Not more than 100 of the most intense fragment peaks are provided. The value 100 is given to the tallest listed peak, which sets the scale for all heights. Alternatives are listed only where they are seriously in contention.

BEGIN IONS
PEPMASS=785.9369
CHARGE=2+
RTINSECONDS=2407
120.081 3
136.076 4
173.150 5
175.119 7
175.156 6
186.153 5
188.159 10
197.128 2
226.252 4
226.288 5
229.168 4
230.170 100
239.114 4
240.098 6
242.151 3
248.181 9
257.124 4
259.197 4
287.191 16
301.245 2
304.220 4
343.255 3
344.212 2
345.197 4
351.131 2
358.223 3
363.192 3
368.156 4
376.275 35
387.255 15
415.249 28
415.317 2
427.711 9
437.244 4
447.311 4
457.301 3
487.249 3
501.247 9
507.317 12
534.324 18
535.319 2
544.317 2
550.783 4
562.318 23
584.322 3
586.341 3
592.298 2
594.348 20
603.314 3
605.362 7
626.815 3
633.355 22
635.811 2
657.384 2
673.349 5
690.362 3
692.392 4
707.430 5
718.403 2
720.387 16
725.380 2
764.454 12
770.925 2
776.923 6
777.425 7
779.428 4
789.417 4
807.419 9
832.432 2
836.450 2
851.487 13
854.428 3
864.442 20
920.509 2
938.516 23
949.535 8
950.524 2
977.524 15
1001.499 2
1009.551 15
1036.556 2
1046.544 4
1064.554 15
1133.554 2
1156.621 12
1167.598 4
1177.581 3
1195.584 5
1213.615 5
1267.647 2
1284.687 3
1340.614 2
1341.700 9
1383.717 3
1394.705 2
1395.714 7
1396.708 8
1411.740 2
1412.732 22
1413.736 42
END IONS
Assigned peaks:
230.170,intact tag
376.275,y1
415.249,b2
938.516,y7
562.318,b3
633.355,b4
594.348,y3
864.442,b7
534.324,a3
720.387,b5
287.191,b1
977.524,b8
1064.554,b9
1009.551,y8
387.255,a2
851.487,y6
1156.621,y9
507.317,y2
764.454,y5
807.419,b6
949.535,a8
777.425,p-17^2
605.362,a4
776.923,p-18^2
707.430,y4
779.428,a6
259.197,a1
692.392,a5
1046.544,b9-18
1177.581,b10-18
120.081,immonium F
1284.687,y10
1267.647,y10-17
920.509,y7-18
836.450,a7
1036.556,a9
First choice: (tmt)-GQFASSGLSMK(tmt)
Conf.: 99%
Not ruled out: none
Share of listed intensity explained: 62%; Cleavages seen: 10 of 10; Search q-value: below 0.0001; From protein: Conserved oligomeric Golgi complex subunit 1 (COG1, Q8WTW3); Neutral mass: 1569.859 Da; Residues whose order the peaks leave open: none

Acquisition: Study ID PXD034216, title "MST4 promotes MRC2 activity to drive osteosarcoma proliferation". The sample material stems from Homo sapiens. The sample: strain: SaOS-2; material: osteosarcoma cells; tmt mix: MST4 overexpression and empty vector control, three replicates each. Peptides were generated by digestion with trypsin. Instrument used: Orbitrap Fusion. Fragmentation used: HCD.